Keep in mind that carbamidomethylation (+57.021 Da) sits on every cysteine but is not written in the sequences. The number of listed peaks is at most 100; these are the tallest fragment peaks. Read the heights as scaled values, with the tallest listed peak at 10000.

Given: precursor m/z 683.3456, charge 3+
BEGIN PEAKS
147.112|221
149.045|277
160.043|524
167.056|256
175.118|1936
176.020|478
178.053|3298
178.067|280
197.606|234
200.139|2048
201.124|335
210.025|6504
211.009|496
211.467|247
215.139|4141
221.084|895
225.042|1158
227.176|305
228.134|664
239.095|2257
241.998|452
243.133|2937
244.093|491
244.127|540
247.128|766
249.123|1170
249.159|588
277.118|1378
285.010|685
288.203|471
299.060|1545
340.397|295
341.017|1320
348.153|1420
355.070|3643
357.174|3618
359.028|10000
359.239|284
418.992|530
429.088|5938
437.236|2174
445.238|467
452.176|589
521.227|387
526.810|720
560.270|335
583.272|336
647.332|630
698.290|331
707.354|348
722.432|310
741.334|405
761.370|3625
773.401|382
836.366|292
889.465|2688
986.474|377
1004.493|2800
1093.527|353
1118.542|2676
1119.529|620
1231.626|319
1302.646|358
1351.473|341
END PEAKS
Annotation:
* 175.118 = y1 +R
* 288.203 = y2 +L
* 359.239 = y3 +A
* 647.332 = y5 +CQ
* 761.370 = y6 +N
* 889.465 = y7 +K
* 445.238 = y7++
* 1004.493 = y8 +N(+0.98)
* 1118.542 = y9 +N
* 1231.626 = y10 +L
* 1302.646 = y11 +A
* 243.133 = b2 +LE
* 357.174 = b3 +N
* 215.139 = a2
* 348.153 = internal-FEA
Putative peptide: LENLFEALNN(+0.98)KNCQALR 95%
PTMs: deamidation on N10
Theoretical neutral mass: 2047.0157 Da
Explained intensity: 33%
Cleavages seen: 12 of 16
Protein match: Caspase-14 (CASP14, P31944)
Order taken from the database: L1-E2, L4-E6, C13-Q14

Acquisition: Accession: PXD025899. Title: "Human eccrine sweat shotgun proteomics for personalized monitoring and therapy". Sample origin: Homo sapiens. Cleavage enzyme: trypsin. Instrument used: Q Exactive Plus. Fragments with a clear isotope pattern were recalculated as singly charged ions.